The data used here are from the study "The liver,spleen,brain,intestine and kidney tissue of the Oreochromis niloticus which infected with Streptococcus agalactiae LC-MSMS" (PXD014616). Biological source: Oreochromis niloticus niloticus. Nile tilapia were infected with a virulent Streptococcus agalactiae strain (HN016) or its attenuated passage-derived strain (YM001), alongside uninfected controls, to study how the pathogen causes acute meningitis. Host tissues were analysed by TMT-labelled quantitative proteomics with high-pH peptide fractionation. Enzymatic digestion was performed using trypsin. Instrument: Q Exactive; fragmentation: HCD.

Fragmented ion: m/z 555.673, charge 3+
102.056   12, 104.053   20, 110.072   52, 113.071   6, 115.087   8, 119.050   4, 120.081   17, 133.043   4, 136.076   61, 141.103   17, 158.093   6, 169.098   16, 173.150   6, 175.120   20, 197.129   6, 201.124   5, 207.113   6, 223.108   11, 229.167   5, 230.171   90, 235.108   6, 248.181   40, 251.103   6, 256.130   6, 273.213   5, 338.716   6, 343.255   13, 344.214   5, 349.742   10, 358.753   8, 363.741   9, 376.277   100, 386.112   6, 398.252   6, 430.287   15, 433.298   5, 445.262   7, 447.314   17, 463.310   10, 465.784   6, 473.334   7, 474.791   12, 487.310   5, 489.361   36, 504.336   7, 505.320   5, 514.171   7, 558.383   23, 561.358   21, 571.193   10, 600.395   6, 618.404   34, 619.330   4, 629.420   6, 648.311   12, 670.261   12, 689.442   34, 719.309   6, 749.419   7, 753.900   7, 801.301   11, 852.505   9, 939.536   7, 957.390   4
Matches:
1) LSK[+229.1629]PASYAEIK[+229.1629], 99%
Formula: C71[13C]8H131N15[15N]2O21 | Theoretical neutral mass: 1663.9915 Da | Matched intensity: 46% | Backbone bonds with an ion: 8 of 10 | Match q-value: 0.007 | Order not fixed by the main ion series: L1-S2, P4-A5
Matched peaks: 102.056 (immonium E) | 136.076 (immonium Y) | 201.124 (b2) | 230.171 (cleaved tag) | 256.130 (internal PAS) | 363.741 (b5++) | 376.277 (y1) | 398.252 (b6-H2O++) | 489.361 (y2) | 558.383 (b3) | 600.395 (y3-H2O) | 618.404 (y3) | 689.442 (y4) | 852.505 (y5) | 939.536 (y6)